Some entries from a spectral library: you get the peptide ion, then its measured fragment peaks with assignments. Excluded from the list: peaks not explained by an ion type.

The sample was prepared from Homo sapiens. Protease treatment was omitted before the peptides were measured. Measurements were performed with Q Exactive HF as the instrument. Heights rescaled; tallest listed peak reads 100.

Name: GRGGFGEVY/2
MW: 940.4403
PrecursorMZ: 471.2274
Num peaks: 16
72.082 92 imm. V
84.045 4 imm. E-18
102.056 9 imm. E
120.081 14 imm. F
136.076 37 imm. Y
182.082 79 y1
187.072 4 int(GE)
214.130 2 b2
281.150 8 y2
322.151 3 b7-18^2+
475.242 6 b5
532.263 8 b6
633.312 20 a7
661.306 100 b7
732.378 14 a8
760.374 20 b8
Assignment confidence: 98%

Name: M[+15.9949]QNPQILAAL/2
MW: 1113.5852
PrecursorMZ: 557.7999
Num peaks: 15
84.045 5 imm. Q-17
86.097 100 imm. L/I
115.087 3 int(AA-28)
132.102 21 y1
143.082 14 int(AA)
185.128 5 y2-18
203.139 15 y2
276.102 5 b2
339.202 4 int(PQI)
390.143 10 b3
487.194 3 b4
615.256 28 b5
700.340 4 a6
711.316 7 b6-17
728.341 49 b6
Assignment confidence: 99%